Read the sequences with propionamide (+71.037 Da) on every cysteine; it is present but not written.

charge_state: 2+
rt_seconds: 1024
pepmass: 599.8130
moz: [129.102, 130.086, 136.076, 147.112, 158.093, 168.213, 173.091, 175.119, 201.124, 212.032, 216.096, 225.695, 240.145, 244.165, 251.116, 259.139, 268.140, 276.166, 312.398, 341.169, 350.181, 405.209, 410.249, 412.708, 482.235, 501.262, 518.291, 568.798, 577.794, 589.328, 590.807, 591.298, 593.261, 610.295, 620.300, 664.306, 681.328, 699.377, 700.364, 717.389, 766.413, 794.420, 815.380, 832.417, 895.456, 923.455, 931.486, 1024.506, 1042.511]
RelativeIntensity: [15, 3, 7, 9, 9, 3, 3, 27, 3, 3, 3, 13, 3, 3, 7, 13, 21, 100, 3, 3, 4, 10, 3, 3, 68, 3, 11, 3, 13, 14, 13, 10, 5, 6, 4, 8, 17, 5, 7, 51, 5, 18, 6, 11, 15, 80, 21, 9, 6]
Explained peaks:
- 158.093: y(1)-17
- 175.119: y(1)
- 240.145: a(2)
- 251.116: b(2)-17
- 259.139: y(2)-17
- 268.140: b(2)
- 276.166: y(2)
- 341.169: b(6)^2
- 350.181: b(3)-17
- 405.209: y(3)
- 482.235: b(4)
- 501.262: y(4)-17
- 518.291: y(4)
- 589.328: y(5)
- 590.807: parent-18^2
- 591.298: parent-17^2
- 593.261: b(5)-17
- 610.295: b(5)
- 664.306: b(6)-17
- 681.328: b(6)
- 699.377: y(6)-18
- 700.364: y(6)-17
- 717.389: y(6)
- 794.420: b(7)
- 815.380: y(7)-17
- 832.417: y(7)
- 895.456: a(8)
- 923.455: b(8)
- 931.486: y(8)
- 1024.506: b(9)
Putative peptide: [Gln->pyro-Glu]-QRVDQALETR (confidence 0.99)
Modified residues: cyclisation to pyroglutamate on the N-terminus; Elemental formula: C49H83N17O18; Theoretical neutral mass: 1197.6102 Da; Precursor error: +1.0 ppm; Intensity explained: 84%; Protein match: Integrin alpha-7 (Itga7, Q61738); Protein positions: 148-157

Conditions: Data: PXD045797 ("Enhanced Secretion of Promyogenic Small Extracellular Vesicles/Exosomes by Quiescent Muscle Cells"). Sample species: Mus musculus. The sample: strain: C2C12A2 myoblast subclone; material: small extracellular vesicles (exosomes) from culture supernatant; extract: ultracentrifugation exosome pellet, SDS-PAGE in-gel trypsin digest. For digestion, trypsin was used. MS instrument: Orbitrap Exploris 240 | fragmentation: HCD.